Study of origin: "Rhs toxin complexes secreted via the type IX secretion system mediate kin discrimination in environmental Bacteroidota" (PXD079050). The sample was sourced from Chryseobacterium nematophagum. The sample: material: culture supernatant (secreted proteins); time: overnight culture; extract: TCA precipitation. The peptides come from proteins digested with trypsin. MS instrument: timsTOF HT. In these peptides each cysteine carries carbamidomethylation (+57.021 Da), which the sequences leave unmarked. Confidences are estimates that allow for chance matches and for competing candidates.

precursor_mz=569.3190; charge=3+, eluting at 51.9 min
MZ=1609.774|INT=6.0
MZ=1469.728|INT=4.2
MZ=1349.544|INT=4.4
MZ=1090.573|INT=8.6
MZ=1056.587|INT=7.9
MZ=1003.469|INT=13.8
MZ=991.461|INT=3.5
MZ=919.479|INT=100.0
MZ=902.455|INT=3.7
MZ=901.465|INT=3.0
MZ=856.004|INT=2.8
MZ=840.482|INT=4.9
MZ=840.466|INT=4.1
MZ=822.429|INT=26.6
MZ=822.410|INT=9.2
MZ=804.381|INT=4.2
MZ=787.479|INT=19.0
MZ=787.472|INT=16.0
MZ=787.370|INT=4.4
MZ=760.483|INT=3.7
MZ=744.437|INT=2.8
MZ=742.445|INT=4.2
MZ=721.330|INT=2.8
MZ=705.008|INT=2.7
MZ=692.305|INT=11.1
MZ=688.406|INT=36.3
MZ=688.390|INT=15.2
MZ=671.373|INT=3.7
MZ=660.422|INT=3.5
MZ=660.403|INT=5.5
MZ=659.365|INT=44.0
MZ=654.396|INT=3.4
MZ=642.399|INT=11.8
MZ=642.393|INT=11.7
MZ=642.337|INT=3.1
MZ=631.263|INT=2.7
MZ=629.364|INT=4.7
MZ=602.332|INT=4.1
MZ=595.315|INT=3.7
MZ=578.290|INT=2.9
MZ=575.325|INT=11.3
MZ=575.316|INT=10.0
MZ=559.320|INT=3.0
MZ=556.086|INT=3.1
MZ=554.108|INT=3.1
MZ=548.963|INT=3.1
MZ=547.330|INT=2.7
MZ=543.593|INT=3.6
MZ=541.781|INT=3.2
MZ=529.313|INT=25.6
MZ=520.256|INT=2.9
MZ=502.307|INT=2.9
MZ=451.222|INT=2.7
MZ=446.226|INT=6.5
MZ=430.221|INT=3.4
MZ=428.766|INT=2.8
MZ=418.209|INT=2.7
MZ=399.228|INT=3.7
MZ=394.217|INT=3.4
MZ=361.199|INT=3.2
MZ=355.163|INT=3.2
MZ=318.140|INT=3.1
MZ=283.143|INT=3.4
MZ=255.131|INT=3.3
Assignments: 361.20 -> y2 +WR, 659.37 -> y5 +GQI, 822.43 -> y6 +Y, 919.48 -> y7 +P, 575.32 -> b5, 688.41 -> b6 +L, 787.47 -> b7 +V, 642.34 -> y5-NH3, 902.46 -> y7-NH3, 671.37 -> b6-NH3, 399.23 -> GELV internal
Match: KIFGELVPYGQIWR (near certain)
Modified residues: none
Elemental formula: C83H124N20O19
Precursor mass error: +0.0 ppm
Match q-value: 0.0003
Stretches of unproven order: K1-E5, G10-I12, W13-R14